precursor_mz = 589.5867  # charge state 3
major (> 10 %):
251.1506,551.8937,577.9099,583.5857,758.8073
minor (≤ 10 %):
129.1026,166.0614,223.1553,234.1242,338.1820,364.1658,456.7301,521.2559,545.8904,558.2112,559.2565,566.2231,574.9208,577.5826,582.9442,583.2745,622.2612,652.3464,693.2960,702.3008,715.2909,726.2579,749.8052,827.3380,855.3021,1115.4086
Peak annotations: 364.1658 y3 +C(+57.02)GK; 566.2231 y5 +SD; 726.2579 y6 +C(+57.02); 855.3021 y7 +E; 1115.4086 y9 +PY; 558.2112 y9++; 622.2612 y10++ +K; 715.2909 y12++ +GE; 758.8073 y13++ +S; 827.3380 y14++ +H; 551.8937 y14+++; 251.1506 b2 +IH; 338.1820 b3 +S; 652.3464 b6 +GEK; 456.7301 b8++ +PY; 521.2559 b9++ +E; 702.3008 b12++ +C(+57.02)SD; 129.1026 y1-H2O; 749.8052 y13-H2O++; 693.2960 b12-H2O++; 223.1553 a2; 583.5857 parent-H2O+++
Sequences that fit: {"IHSGEKPYEC(+57.02)SDC(+57.02)GK": "firm, 99%"}
Modifications: carbamidomethylation on C10 and carbamidomethylation on C13; Chemical formula: C72H111N21O27S2; Monoisotopic mass: 1765.7400 Da; Mass error: -1.0 ppm; Residues whose order the peaks leave open: G4-E5, P7-Y8, S11-D12, C13-K15

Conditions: The technique used to fragment the peptides was HCD. Sample: chemically synthesised peptides.